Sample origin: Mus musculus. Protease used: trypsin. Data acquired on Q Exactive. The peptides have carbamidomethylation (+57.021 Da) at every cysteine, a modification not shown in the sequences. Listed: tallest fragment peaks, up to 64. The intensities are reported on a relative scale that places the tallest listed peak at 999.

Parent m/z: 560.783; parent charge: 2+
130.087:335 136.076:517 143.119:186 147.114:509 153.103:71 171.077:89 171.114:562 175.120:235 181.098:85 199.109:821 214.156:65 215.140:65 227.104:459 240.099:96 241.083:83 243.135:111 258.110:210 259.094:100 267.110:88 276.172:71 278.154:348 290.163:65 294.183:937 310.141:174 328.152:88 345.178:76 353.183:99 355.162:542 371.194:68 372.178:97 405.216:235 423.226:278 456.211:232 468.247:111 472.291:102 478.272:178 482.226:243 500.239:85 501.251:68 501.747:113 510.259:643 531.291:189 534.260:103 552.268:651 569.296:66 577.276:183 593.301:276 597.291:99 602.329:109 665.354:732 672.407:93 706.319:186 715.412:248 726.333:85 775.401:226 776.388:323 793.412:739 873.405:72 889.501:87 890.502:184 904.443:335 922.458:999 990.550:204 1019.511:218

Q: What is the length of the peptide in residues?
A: It has 9 residues.

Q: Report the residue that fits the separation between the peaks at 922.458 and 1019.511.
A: Between the peaks lies a gap of 97.053, matching proline (P), for which the residue mass is 97.053.

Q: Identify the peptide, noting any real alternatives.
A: TPEQIEEFK
Confidence: very likely, 90%

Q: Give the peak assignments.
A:
130.087 y1-NH3
147.114 y1
171.114 a2
181.098 b2-H2O
199.109 b2
215.140 IE-CO internal
227.104 PE internal
240.099 EQ-H2O internal
241.083 EE-H2O internal
243.135 IE internal
258.110 EQ internal
259.094 EE internal
276.172 y2-H2O
294.183 y2
310.141 b3-H2O
328.152 b3
353.183 EQI-H2O internal
355.162 PEQ internal
371.194 EQI internal
372.178 IEE internal
405.216 y3-H2O
423.226 y3
456.211 b4
468.247 PEQI internal
500.239 EQIE internal
501.251 y8-H2O^2
501.747 y8-NH3^2
510.259 y8^2
534.260 y4-H2O
552.268 y4
569.296 b5
597.291 PEQIE internal
665.354 y5
726.333 PEQIEE internal
775.401 y6-H2O
776.388 y6-NH3
793.412 y6
904.443 y7-H2O
922.458 y7
1019.511 y8

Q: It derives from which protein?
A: Myosin light chain 3 (Myl3, P09542), residues 56 to 64.